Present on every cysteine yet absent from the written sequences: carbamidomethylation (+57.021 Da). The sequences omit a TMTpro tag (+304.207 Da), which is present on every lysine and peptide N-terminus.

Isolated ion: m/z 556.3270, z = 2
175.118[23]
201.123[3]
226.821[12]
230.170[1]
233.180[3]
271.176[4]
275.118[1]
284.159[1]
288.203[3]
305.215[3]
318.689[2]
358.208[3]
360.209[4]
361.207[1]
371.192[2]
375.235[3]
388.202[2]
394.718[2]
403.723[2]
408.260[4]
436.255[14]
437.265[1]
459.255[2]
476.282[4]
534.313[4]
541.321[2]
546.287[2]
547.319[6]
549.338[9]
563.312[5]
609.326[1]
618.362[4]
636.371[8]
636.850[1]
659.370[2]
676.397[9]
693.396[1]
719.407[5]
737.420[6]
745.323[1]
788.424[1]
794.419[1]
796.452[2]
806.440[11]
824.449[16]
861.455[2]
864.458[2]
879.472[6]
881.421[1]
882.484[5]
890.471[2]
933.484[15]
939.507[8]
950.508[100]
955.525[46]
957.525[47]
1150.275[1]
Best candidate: MISTSLR
Confidence: firm
Competing matches: nothing close
Chemical formula: C41[13C]7H87N11[15N]2O14S
Monoisotopic mass: 1110.6392 Da
Precursor mass error: +0.2 ppm
Share of listed intensity explained: 34%
Bonds covered: 6 of 6
From protein: Protein translocase subunit SecD (secD, Q6MKZ2)
Precursor neutral mass: 1110.639 Da
Peaks accounted for: y1 (175.118); y2 (288.203); y3 (375.235); y4 (476.282); y5 (563.312); y6 (676.397); b1 (436.255); b2 (549.338); b3 (636.371); b4 (737.420); b5 (824.449); y2-NH3 (271.176); y3-NH3 (358.208); y4-NH3 (459.255); y5-NH3 (546.287); y6-NH3 (659.370); b3-H2O (618.362); b4-H2O (719.407); b5-H2O (806.440); a1 (408.260); a5 (796.452); p-H2O(2+) (547.319); intact tag (305.215)

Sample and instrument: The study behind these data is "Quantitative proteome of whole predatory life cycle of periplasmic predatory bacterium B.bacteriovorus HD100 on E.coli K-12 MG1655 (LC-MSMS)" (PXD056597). The sample was taken from Bdellovibrio bacteriovorus HD100. Recorded for this sample: strain: HD100 and K-12 MG1655; material: cell pellet; genotype: wild type; medium: Ca/HEPES buffer. Digestion enzyme: trypsin. Instrument for these spectra: Orbitrap Fusion Lumos.